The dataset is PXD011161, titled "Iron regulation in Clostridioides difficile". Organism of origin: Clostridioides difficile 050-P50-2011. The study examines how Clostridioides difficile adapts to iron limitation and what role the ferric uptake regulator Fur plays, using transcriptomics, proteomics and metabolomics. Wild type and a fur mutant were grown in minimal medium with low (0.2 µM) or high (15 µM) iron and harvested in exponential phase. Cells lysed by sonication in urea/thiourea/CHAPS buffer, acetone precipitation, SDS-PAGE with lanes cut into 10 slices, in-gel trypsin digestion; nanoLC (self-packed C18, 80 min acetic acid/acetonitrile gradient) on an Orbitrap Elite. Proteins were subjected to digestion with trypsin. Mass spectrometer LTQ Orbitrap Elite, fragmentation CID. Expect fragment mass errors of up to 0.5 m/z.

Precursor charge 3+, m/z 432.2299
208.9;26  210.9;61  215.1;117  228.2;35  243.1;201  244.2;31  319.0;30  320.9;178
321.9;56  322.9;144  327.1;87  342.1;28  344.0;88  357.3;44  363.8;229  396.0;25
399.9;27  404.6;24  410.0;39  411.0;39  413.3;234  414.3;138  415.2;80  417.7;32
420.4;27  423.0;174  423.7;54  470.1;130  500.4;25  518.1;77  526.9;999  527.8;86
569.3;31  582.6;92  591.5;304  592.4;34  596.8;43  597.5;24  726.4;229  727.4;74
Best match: IENLVPEHTSR
Probability: 99%
Elemental formula: C55H91N17O19 | Mass error: +0.1 ppm | Backbone bonds with an ion: 6 of 10 | Source protein: Cd(2+)-exporting ATPase (copA_2, A0AB74R8D6) | Residues: 77-87 | Order not fixed by the main ion series: P6-E7, H8-R11
Assigned peaks:
215.1: a2
243.1: b2
357.3: b3
363.8: y6^2+
413.3: y7^2+
470.1: y8^2+
500.4: y4
526.9: y9^2+
569.3: b5
591.5: y10^2+
726.4: y6
727.4: y6 isotope